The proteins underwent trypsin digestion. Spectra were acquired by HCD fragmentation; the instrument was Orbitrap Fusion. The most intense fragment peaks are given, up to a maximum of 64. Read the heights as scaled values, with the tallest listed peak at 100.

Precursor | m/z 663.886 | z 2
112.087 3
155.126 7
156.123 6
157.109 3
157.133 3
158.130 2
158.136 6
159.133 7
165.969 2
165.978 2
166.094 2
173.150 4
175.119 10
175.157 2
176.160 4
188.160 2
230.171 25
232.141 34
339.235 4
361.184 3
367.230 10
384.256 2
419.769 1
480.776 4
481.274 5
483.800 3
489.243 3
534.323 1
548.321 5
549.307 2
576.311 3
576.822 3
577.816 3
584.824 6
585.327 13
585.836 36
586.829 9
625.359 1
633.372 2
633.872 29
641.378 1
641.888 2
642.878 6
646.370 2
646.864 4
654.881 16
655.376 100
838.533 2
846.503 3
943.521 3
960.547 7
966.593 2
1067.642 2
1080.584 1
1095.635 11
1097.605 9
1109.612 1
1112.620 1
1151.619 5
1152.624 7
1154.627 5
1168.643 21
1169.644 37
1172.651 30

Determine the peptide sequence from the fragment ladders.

The precursor m/z of 663.886 at charge 2+ translates to a neutral mass of 1325.757 Da.

y series (read from the C-terminus; start 19.018, water plus a proton):
y1 175.119: +156.101 = R
y2 232.141: +57.022 = G
y3 361.184: +129.043 = E
y4 489.243: +128.059 = Q
y5 846.503: +357.260 = K(+229.16)
y6 960.547: +114.044 = N
MH+ exceeds the last y ion by 366.22, corresponding to H with the terminal +229.16

b ions, from the N-terminus, starting at a proton (1.007):
b1 367.230: +366.223 = H with the terminal +229.16
b2 481.274: +114.044 = N
b3 838.533: +357.259 = K(+229.16)
b4 966.593: +128.060 = Q
b5 1095.635: +129.042 = E
MH+ - H2O - last b ion: 213.12 = a gap that could be G + R, or N + V

Result: (tmt)-HNK(tmt)QEGR, 1325.757 Da (calculated).

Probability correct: 0.99
Fragment ions: 175.119 = y1; 232.141 = y2; 361.184 = y3; 489.243 = y4; 846.503 = y5; 960.547 = y6; 480.776 = y6++; 367.230 = b1; 481.274 = b2; 838.533 = b3; 966.593 = b4; 483.800 = b4++; 1095.635 = b5; 548.321 = b5++; 157.109 = y1-H2O; 943.521 = y6-NH3; 339.235 = a1; 1067.642 = a5; 654.881 = precursor-H2O++; 655.376 = precursor-NH3++; 112.087 = imm(R-NH3); 230.171 = intact tag